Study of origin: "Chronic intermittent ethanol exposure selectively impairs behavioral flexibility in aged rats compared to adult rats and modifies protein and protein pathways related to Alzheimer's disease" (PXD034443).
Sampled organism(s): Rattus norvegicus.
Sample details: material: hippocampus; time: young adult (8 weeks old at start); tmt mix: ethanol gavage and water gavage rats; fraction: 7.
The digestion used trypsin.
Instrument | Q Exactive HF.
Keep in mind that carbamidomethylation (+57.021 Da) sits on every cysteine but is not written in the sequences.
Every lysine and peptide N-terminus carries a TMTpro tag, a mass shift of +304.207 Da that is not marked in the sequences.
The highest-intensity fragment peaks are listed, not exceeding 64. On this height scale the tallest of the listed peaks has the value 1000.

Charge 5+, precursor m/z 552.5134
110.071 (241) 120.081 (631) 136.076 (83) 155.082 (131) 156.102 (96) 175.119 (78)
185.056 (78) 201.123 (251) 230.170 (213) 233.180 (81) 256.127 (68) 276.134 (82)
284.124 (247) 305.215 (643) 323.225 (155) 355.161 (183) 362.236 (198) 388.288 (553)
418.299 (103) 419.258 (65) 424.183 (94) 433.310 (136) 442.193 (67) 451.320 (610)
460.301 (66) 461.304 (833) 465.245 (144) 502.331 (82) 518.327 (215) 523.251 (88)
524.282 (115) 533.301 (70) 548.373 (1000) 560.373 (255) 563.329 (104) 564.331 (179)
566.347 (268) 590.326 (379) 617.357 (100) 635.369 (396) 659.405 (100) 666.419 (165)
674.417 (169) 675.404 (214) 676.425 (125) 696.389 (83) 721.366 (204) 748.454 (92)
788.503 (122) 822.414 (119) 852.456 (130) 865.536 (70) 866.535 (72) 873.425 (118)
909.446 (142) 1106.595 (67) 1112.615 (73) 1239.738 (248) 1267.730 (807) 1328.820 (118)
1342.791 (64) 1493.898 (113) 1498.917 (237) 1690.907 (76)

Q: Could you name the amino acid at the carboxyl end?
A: K (lysine).

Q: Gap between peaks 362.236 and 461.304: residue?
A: That is a gap of 99.068, so it matches valine (V) (residue mass 99.068).

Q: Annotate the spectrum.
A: 451.320 y(1) +K, 548.373 y(2) +P, 676.425 y(3) +Q, 362.236 b(1) +G, 461.304 b(2) +V, 560.373 b(3) +V, 675.404 b(4) +D, 1267.730 b(6) +CK, 659.405 y(3)-NH3, 1690.907 b(11)-H2O, 433.310 a(2), 1239.738 a(6), 284.124 PGE internal, 355.161 PGEA internal, 442.193 PGEAS internal, 120.081 immonium F, 305.215 whole tag

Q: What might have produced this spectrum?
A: GVVDCKPGEASVFQQPK, probability 99%

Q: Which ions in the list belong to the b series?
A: b1, b2, b3, b4 and b6.